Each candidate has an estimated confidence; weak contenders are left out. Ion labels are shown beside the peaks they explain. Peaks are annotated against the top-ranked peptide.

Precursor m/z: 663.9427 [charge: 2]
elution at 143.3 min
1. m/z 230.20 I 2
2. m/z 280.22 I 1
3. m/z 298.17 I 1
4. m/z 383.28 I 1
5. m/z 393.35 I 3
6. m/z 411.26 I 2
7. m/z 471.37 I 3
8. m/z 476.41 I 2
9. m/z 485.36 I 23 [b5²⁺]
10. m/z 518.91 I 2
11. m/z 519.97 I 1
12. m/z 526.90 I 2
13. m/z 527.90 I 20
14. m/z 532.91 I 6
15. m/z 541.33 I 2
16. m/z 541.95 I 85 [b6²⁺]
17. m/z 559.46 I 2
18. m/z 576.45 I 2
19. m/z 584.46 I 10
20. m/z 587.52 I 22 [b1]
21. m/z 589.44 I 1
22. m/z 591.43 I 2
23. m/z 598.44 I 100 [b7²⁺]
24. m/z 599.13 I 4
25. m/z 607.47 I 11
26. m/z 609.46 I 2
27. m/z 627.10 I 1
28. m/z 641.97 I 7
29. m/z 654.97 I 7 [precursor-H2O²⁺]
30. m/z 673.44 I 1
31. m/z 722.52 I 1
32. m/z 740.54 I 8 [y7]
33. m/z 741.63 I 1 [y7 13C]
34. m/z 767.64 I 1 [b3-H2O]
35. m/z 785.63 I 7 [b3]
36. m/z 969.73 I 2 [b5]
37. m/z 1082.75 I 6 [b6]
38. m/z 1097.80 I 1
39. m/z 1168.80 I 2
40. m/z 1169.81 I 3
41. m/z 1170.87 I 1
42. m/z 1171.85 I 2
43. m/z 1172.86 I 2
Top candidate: (tmt)-K(tmt)PTPSLLI
Est. probability: 0.95
Formula: C57[13C]8H113N11[15N]2O15
Precursor error: +1.5 ppm
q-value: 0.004
Source protein: Nuclear inhibitor of protein phosphatase 1 (PPP1R8, Q12972)
Protein positions: 344-351
Protein's organism: Homo sapiens
Order not shown by the fragments: P2-T3, P4-S5

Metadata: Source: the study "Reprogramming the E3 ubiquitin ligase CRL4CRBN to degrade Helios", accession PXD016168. The analysed material came from Homo sapiens. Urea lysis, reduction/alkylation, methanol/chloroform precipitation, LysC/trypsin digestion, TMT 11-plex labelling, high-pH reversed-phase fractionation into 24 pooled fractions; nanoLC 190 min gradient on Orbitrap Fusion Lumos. Protein digestion was performed with trypsin. MS2 spectra: CID, acquired on Orbitrap Fusion Lumos. Fragment tolerance: 0.5 m/z.